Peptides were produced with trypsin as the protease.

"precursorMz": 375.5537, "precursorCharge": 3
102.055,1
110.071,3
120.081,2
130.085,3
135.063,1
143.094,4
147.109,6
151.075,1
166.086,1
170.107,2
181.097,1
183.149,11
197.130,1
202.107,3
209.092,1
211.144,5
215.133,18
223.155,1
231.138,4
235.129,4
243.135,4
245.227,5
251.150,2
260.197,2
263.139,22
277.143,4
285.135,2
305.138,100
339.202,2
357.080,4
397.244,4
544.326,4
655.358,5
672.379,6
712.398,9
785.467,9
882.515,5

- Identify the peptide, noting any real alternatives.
  #1 IEPLQFHLK	99%

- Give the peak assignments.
  785.467: y6 | 672.379: y5 | 882.515: y7 | 655.358: y5-17 | 544.326: y4 | 243.135: b2 | 130.085: y1-17 | 110.071: imm(H) | 260.197: y2 | 120.081: imm(F) | 102.055: imm(E)

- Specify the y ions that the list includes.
  y2, y4, y5, y6 and y7.

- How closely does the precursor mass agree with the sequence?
  Taking 375.5536 as the calculated m/z, the error equals +0.3 ppm.